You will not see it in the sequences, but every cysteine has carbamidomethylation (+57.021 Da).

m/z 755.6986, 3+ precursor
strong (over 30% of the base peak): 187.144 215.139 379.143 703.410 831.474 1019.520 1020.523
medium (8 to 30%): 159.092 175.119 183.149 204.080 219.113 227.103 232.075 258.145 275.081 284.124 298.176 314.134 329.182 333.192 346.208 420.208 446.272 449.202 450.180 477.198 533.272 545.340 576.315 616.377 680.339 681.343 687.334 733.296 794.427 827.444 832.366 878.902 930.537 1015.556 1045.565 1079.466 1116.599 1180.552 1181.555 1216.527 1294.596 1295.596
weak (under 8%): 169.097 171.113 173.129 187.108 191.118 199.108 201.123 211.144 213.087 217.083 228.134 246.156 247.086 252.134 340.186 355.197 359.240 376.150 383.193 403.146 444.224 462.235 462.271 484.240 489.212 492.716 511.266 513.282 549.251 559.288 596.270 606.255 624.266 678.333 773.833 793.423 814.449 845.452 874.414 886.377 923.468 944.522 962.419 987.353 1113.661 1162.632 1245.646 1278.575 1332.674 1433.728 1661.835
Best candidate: CAFAPADVTSEADVQSAVSLAR
Conf.: 99%
PTMs: only the fixed ones
Molecular formula: C95H153N27O35S
Mass error: -0.2 ppm
Share of listed intensity explained: 30%
Backbone bonds with an ion: 18 of 21
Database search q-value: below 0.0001
Protein: 3-hydroxyacyl-CoA dehydrogenase type-2 (A0A8P4GI44)
Neutral mass: 2264.074 Da
Residues whose order the peaks leave open: C1-A2, P5-D7
Marked peaks: y1 175.119; y2 246.156; y3 359.240; y4 446.272; y5 545.340; y6 616.377; y7 703.410; y8 831.474; y9 930.537; y10 1045.565; y11 1116.599; y12 1245.646; y13 1332.674; y14 1433.728; b2 232.075; b3 379.143; b4 450.180; b7 733.296; b8 832.366; y8-NH3 814.449; a2 204.080; int. SAV 258.145; int. PAD 284.124; int. PADV 383.193; int. SEAD 403.146; int. PADVT 484.240
Looks chimeric with: KIGYNPATVAFVPISGWHGDNMLEGSEK, charge 4, m/z 755.13; its peaks: y4 420.208; b4 462.271; y5 549.251; b5 576.315; b8 845.452; b9 944.522; b10 1015.556; y10 1079.466; b11 1162.632; y11 1216.527

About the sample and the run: Species sampled: Dicentrarchus labrax. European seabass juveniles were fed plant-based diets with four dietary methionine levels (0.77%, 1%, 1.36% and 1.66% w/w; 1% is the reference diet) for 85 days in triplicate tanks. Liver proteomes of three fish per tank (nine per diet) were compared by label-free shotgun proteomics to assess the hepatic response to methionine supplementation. Experimental condition: material: liver; time: 85 days of feeding. Enzyme: trypsin. Acquisition was done on Q Exactive.